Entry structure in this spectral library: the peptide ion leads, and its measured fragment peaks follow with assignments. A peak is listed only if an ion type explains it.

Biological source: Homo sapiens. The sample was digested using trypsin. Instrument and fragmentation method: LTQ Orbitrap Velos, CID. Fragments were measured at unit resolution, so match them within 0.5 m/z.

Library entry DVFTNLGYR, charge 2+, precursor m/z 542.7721
> 187.2=169 "a2"
> 215.1=155 "b2"
> 338.3=86 "y2"
> 395.2=380 "y3"
> 396.1=53 "y3 isotope"
> 426.8=321 "y7-H2O^2+"
> 435.9=999 "y7^2+"
> 463.2=94 "b4"
> 476.3=85 "y8-H2O^2+"
> 508.3=127 "y4"
> 559.2=50 "b5-H2O"
> 622.2=215 "y5"
> 623.3=66 "y5 isotope"
> 673.4=66 "b6-NH3"
> 690.2=158 "b6"
> 705.4=39 "y6-H2O"
> 723.4=374 "y6"
> 724.4=108 "y6 isotope"
> 747.3=73 "b7"
> 852.5=99 "y7-H2O"
> 870.5=637 "y7"
> 871.5=241 "y7 isotope"
Certainty: near certain